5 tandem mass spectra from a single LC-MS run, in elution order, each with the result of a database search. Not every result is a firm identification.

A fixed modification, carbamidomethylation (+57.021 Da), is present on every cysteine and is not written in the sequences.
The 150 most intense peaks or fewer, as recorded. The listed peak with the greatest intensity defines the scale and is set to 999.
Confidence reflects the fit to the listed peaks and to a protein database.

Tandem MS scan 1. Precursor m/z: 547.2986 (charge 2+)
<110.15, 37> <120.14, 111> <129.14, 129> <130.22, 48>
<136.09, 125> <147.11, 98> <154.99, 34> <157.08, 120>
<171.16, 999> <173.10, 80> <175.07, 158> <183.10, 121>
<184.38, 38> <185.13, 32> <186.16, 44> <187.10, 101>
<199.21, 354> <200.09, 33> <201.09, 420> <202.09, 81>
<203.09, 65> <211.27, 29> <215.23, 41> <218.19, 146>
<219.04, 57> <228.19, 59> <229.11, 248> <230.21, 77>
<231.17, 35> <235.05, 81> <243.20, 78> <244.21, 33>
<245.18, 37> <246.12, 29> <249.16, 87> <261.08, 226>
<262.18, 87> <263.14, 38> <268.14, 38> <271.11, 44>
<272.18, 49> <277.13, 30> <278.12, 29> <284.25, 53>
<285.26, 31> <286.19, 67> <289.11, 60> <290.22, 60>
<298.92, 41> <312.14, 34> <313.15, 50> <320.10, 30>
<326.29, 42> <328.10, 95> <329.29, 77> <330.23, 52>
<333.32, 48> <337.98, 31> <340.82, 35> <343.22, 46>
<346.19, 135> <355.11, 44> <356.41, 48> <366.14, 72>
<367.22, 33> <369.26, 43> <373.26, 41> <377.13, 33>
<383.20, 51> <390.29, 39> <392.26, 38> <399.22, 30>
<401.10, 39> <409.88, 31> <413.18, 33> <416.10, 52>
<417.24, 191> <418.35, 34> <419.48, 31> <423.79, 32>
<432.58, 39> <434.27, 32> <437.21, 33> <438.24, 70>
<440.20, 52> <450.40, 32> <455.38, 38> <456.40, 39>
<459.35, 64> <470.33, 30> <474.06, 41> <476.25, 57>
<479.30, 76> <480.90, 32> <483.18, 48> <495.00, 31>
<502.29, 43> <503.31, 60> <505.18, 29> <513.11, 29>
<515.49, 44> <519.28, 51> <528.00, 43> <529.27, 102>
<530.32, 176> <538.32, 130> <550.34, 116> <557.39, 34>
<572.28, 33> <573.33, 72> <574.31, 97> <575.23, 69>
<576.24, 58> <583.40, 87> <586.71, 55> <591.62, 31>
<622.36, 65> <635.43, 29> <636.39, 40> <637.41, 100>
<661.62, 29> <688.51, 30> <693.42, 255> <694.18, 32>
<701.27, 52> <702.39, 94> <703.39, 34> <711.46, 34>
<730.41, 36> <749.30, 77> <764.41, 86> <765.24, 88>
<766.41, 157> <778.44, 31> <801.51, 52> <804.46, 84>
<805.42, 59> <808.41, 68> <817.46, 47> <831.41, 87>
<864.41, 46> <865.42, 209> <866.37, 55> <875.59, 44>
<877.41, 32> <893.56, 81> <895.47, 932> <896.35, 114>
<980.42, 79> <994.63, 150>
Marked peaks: 171.16 [a2+]; 895.47 [y8+]; 201.09 [y2-NH3+]; 199.21 [b2+]; 693.42 [y6+]; 417.24 [y4+]; 530.32 [y5+]; 994.63 [y9+]; 218.19 [y2+]; 346.19 [y3+]; 538.32 [parent-H2O++]; 129.14 [y1-H2O+]; 136.09 [Y immonium]; 896.35 [y8+ iso1]; 147.11 [y1+]; 808.41 [y7+]; 286.19 [b3+]; 383.20 [b4-H2O+]; 373.26 [a4+]; 268.14 [b3-H2O+]; 730.41 [b7-H2O+]; 418.35 [y4+ iso1]; 877.41 [y8-H2O+]; 399.22 [y4-H2O+]
Match: VVSDYLAQAK
Match confidence: 99%
Could also be: nothing close
Precursor mass error: +1.0 ppm
Matched intensity: 39%
Observed mass: 1092.583 Da
Stretches of unproven order: none

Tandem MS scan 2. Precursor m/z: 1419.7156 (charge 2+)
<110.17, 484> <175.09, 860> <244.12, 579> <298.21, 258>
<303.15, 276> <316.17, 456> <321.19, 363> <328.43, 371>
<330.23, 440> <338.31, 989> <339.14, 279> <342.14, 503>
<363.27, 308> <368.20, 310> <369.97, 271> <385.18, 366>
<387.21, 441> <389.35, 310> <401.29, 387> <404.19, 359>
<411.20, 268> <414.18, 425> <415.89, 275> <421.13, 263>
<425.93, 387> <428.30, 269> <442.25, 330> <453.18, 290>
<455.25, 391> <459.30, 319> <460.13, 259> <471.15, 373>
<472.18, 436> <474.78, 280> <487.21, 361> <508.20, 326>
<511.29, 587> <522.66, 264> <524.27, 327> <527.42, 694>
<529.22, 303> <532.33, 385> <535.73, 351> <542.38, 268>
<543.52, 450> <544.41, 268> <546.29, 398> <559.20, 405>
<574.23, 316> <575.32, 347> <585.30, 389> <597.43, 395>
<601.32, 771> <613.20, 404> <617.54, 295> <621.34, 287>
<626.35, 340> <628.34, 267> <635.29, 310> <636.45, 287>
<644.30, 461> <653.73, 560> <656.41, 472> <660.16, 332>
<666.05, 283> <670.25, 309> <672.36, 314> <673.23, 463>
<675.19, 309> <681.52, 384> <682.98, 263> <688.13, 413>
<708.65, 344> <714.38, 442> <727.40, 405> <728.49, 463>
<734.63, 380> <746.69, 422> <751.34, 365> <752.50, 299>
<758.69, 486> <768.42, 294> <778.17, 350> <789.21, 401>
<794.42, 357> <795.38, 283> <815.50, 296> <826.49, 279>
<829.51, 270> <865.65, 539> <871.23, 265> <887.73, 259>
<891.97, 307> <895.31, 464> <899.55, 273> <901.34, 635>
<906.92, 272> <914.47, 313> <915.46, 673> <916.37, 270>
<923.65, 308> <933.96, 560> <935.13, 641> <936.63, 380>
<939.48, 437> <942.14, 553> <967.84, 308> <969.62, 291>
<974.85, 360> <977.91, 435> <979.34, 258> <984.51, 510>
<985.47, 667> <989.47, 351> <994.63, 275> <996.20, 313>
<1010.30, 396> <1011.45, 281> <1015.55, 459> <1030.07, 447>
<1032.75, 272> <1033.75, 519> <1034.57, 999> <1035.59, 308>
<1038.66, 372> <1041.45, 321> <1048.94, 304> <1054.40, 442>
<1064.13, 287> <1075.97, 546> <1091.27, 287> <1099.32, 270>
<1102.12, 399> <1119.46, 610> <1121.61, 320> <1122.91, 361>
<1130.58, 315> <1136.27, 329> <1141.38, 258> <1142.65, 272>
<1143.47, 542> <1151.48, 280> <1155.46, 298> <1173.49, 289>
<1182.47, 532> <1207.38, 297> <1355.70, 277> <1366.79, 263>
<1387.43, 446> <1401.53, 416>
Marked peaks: none
Match: unknown
Observed mass: 2837.417 Da

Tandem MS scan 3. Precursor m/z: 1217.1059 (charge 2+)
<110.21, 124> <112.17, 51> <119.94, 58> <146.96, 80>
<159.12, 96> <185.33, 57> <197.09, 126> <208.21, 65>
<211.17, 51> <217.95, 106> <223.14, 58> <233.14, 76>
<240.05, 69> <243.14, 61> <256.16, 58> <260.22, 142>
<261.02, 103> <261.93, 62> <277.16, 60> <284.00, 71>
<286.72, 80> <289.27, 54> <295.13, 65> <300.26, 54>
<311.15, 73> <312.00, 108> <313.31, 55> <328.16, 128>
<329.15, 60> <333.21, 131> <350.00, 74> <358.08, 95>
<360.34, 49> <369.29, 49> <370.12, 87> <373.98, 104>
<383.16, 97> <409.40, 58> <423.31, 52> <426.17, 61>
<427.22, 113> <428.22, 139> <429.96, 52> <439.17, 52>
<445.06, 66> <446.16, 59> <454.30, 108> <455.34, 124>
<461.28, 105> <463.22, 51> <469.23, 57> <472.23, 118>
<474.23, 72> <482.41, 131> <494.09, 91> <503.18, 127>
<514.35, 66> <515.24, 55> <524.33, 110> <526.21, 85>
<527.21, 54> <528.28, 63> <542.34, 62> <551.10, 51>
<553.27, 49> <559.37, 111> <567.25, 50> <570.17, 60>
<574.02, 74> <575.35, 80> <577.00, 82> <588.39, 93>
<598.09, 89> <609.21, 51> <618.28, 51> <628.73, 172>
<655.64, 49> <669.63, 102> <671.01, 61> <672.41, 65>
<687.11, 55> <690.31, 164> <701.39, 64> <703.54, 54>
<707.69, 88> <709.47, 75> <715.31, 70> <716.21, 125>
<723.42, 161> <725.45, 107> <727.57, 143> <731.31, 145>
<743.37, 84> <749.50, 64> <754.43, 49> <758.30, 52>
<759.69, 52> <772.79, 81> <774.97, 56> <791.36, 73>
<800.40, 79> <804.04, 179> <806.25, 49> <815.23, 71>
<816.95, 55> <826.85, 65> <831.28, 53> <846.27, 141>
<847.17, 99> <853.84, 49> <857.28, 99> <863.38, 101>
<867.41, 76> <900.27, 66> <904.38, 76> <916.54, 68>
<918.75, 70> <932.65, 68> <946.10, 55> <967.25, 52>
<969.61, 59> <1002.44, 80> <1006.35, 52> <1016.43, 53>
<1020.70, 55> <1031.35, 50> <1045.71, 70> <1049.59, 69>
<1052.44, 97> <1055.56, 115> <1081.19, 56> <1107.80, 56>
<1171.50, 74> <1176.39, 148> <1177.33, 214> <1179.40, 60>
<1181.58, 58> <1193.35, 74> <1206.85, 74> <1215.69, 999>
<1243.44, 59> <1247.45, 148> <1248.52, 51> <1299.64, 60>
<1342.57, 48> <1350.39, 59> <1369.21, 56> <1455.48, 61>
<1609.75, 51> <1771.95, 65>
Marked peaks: none
Match: not identified
Observed mass: 2432.197 Da

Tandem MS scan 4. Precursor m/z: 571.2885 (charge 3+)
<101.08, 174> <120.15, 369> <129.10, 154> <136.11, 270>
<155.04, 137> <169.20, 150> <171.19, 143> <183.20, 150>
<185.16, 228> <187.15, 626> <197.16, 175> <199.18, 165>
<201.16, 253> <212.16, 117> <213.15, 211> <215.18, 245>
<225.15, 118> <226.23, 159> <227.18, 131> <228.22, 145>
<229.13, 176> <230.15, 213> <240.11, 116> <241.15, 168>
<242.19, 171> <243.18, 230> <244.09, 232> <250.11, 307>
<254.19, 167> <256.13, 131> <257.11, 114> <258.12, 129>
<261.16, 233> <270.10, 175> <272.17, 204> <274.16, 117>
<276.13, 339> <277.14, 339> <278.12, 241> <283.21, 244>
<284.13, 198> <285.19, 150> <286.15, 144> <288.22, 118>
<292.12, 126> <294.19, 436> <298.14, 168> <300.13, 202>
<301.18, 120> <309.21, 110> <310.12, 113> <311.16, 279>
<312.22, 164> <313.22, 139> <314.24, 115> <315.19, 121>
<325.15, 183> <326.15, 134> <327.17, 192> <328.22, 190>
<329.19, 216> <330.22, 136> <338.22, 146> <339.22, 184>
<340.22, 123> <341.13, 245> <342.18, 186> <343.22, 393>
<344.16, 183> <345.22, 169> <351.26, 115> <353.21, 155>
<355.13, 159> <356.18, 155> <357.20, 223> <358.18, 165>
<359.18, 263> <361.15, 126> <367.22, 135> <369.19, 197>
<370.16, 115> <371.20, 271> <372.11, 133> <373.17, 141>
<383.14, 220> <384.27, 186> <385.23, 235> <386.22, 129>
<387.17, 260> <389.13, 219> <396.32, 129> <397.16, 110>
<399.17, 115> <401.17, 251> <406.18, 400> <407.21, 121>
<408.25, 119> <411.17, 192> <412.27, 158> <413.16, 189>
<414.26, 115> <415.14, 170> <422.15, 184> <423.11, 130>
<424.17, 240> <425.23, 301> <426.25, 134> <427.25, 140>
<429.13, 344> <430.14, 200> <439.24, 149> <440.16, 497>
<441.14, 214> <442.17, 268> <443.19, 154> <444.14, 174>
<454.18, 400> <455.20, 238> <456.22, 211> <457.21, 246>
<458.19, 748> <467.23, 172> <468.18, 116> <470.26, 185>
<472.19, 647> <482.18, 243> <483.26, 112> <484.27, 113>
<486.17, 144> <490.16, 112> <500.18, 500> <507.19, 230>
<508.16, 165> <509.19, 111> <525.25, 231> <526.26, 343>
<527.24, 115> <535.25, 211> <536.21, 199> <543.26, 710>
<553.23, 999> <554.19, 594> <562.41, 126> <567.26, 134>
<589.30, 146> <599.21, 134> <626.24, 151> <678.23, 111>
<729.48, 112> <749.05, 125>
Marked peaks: none
Match: unidentified
Observed mass: 1710.844 Da

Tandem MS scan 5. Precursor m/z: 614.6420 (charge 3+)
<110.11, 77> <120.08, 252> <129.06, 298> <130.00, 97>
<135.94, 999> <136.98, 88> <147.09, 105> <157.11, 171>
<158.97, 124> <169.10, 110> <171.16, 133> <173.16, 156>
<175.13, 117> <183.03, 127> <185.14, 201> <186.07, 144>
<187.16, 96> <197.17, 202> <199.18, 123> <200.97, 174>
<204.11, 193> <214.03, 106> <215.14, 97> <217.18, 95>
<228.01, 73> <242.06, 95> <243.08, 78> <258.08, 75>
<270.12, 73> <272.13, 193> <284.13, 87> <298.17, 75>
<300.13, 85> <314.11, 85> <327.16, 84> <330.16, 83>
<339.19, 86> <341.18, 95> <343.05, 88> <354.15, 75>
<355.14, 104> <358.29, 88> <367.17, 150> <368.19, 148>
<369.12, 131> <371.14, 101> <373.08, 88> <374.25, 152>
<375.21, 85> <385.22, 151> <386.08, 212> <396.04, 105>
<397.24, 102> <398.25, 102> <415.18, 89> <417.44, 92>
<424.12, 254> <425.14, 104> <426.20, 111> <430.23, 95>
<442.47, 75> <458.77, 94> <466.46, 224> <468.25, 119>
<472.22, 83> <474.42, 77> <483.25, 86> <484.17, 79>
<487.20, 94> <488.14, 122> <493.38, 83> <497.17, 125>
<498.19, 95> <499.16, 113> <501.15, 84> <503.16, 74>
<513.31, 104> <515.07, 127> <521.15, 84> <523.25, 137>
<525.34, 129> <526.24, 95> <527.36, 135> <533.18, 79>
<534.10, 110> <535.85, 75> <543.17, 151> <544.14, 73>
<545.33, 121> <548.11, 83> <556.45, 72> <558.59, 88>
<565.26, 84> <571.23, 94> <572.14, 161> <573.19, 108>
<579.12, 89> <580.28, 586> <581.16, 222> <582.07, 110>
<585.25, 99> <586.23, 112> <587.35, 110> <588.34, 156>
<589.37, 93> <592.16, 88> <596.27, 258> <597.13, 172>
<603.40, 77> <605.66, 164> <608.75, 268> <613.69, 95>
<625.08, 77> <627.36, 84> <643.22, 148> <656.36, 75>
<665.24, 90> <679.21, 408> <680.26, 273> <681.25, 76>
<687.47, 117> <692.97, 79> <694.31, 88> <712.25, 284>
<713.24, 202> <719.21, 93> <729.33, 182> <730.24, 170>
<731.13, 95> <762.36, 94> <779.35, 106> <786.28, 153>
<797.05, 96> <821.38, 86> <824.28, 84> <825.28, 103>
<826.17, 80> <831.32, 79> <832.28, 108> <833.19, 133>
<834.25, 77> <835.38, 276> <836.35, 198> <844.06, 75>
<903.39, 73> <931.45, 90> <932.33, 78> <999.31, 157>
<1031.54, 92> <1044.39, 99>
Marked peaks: none
Match: no confident match
Observed mass: 1840.904 Da

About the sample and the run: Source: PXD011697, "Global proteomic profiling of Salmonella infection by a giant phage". The sample was prepared from Salmonella phage SPN3US. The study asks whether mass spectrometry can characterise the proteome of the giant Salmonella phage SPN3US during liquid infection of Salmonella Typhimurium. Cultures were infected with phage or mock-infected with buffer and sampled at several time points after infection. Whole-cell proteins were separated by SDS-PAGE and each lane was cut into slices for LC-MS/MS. The sample: material: cells; medium: M9CA medium with glucose. For digestion, trypsin was used. Spectra were acquired on Orbitrap Fusion Lumos. Fragments were measured at unit resolution, so match them within 0.5 m/z.